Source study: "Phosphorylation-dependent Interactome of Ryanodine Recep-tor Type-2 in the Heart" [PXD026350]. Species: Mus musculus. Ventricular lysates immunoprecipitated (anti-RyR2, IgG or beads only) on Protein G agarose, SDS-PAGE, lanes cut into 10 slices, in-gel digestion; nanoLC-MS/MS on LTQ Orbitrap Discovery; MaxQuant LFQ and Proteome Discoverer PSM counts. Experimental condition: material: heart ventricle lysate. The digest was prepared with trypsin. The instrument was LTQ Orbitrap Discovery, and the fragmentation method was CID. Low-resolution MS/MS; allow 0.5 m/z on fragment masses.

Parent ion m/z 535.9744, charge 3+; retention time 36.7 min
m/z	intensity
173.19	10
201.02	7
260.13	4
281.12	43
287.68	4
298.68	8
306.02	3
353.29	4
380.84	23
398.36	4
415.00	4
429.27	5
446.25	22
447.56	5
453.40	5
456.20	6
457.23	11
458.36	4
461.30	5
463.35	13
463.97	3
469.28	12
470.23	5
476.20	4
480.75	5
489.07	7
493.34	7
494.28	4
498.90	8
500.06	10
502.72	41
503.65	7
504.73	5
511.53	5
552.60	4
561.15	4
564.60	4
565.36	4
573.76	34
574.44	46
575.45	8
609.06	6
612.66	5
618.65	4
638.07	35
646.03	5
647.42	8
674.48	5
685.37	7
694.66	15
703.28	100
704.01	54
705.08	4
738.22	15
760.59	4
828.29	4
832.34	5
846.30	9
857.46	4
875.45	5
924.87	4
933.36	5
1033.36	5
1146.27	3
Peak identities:
703.28  y13++
574.44  y5
281.12  b5++
502.72  y14+++
638.07  y12++
573.76  y11++
380.84  y7++
446.25  y4
694.66  y13-H2O++
463.35  y13-H2O+++
469.28  y13+++
173.19  a2
846.30  b8
575.45  y5 iso1
201.02  b2
875.45  y8
933.36  b9
561.15  b5
760.59  y7
Putative peptide: TVMKTGLDSVKSALR (0.99)
Modifications: none | Theoretical neutral mass: 1604.8920 Da | Error: +5.8 ppm | Share of listed intensity explained: 59% | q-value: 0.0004 | Precursor neutral mass: 1604.901 Da | Order not shown by the fragments: G6-L7, S12-R15